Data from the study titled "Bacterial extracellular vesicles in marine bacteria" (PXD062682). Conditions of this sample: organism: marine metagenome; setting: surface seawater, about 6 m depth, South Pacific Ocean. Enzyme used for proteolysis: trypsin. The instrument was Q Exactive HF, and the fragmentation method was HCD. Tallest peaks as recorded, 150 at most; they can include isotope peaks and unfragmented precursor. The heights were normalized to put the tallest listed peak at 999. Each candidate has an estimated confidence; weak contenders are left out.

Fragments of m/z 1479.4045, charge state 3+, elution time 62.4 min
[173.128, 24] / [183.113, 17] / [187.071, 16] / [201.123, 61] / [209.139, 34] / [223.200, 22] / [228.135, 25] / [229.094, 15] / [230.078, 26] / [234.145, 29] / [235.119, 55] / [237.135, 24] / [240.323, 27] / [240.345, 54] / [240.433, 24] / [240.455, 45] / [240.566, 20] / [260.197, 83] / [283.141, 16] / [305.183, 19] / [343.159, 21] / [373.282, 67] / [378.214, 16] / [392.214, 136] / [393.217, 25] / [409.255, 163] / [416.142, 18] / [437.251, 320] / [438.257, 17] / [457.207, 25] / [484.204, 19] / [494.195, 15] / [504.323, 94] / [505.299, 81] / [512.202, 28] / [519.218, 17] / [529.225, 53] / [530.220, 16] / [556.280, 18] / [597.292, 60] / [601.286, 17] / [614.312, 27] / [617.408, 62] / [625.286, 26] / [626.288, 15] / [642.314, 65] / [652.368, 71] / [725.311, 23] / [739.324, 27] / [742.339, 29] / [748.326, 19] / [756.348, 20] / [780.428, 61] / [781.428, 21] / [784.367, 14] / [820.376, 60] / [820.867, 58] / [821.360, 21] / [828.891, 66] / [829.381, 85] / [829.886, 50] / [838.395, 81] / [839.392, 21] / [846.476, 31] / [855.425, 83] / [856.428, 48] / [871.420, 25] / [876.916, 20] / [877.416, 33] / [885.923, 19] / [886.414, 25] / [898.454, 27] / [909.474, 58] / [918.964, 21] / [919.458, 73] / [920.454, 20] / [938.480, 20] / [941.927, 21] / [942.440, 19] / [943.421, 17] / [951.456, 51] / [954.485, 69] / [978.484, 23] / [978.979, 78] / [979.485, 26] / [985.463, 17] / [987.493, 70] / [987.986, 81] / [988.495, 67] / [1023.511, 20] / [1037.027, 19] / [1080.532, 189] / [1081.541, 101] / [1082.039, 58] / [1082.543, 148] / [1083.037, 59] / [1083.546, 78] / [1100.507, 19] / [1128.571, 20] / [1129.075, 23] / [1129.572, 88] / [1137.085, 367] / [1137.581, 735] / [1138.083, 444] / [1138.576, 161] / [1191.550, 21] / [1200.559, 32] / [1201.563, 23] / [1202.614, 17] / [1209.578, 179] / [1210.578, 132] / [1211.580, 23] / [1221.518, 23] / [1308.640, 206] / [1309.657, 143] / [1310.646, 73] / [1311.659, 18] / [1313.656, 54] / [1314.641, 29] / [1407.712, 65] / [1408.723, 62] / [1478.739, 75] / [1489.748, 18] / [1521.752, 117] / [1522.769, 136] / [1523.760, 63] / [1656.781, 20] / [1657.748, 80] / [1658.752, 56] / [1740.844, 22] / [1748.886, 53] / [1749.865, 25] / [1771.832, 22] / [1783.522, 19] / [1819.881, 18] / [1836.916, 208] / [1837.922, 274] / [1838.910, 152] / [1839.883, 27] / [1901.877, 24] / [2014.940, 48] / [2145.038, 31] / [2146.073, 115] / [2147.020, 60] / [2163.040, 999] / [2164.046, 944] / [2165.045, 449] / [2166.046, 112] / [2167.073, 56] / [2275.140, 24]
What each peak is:
260.197 → y2
373.282 → y3
504.323 → y4
512.202 → b5-NH3
529.225 → b5
614.312 → a6
617.408 → y5
625.286 → b6-NH3
626.288 → b6-NH3 13C
642.314 → b6
739.324 → b7-NH3
756.348 → b7
838.395 → b8-NH3
839.392 → b8-NH3 13C
846.476 → y7
855.425 → b8
856.428 → b8 13C
918.964 → y16++
919.458 → y16++ 13C
954.485 → b9
1489.748 → y13
1771.832 → b16
1819.881 → y16-NH3
1836.916 → y16
1837.922 → y16 13C
1838.910 → y16 13C2
2145.038 → b20
Ranking:
- LGEDNINVVEGNEQFISASKSIVH(ox)PSYNSNTLNNDIMLIK with an M+3 precursor	90%
Share of listed intensity explained: 15%
Bonds covered: 14 of 39